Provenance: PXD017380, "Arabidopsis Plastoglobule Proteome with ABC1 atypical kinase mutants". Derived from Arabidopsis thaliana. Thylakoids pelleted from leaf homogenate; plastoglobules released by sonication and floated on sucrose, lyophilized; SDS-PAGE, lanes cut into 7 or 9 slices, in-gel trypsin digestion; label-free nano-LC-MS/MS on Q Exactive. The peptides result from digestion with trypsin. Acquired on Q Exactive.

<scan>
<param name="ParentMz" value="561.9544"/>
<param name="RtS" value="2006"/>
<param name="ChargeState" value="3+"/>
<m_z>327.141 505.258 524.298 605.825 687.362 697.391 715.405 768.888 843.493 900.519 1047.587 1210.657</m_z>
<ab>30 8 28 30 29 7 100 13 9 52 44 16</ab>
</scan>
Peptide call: FYYYFGKPIETAGK
ID confidence: 99%
PTMs: none; Formula: C84H114N16O21; Calculated mass: 1682.8344 Da; Error: +4.1 ppm; Cleavages seen: 8 of 13; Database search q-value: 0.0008; Observed mass: 1682.841 Da
Ion assignments:
- y(5)+, 505.258
- y(7)+, 715.405
- y(8)+, 843.493
- y(9)+, 900.519
- y(10)+, 1047.587
- y(10)++, 524.298
- y(11)+, 1210.657
- y(11)++, 605.825
- y(12)++, 687.362
- y(13)++, 768.888
- y(7)-H2O+, 697.391